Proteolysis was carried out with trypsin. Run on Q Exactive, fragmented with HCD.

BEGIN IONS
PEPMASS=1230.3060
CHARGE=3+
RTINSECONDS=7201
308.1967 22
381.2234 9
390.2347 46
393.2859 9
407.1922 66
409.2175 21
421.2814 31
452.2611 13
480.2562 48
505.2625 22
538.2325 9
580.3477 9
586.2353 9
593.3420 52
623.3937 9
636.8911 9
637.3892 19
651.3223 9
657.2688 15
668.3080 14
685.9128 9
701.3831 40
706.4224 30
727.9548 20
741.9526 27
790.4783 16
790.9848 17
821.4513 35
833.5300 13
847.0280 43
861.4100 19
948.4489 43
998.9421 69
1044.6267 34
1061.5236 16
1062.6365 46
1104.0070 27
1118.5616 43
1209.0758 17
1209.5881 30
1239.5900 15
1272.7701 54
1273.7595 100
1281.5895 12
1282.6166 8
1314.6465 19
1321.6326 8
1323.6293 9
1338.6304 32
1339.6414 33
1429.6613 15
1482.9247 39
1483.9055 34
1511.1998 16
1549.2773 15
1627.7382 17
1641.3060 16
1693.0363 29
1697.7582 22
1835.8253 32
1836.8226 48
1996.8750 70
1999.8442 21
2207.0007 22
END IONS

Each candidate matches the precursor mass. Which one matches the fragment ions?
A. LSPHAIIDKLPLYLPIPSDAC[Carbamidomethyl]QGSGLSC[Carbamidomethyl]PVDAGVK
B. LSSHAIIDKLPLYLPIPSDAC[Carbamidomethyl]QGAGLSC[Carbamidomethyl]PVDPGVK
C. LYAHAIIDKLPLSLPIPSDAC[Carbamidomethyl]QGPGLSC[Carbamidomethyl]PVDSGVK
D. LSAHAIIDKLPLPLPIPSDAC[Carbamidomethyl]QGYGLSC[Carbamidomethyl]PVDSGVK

Answer: D, LSAHAIIDKLPLPLPIPSDAC[Carbamidomethyl]QGYGLSC[Carbamidomethyl]PVDSGVK. A count of matched b and y ions gives 1 for A, 0 for B, 7 for C and 29 for D.

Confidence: confident
Fragment ions: 308.20 -> internal PLP | 381.22 -> a4 | 390.23 -> y4 | 409.22 -> b4 | 421.28 -> internal LPLP | 452.26 -> a5 | 480.26 -> b5 | 505.26 -> y5 | 580.35 -> b11++ | 593.34 -> b6 | 636.89 -> b12++ | 701.38 -> y7 | 706.42 -> b7 | 741.95 -> b14++ | 790.48 -> b15++ | 790.98 -> b15++ 13C | 821.45 -> b8 | 847.03 -> b16++ | 861.41 -> y8 | 948.45 -> y9 | 998.94 -> y19++ | 1044.63 -> b10-H2O | 1061.52 -> y10 | 1062.64 -> b10 | 1104.01 -> y21++ | 1118.56 -> y11 | 1209.08 -> y23++ | 1209.59 -> y23++ 13C | 1272.77 -> b12 | 1281.59 -> y12 | 1321.63 -> y13-NH3 | 1338.63 -> y13 | 1339.64 -> y13 13C | 1482.92 -> b14 | 1641.31 -> b31-H2O++ | 1693.04 -> b16 | 1697.76 -> y16 | 1996.88 -> y19 | 2207.00 -> y21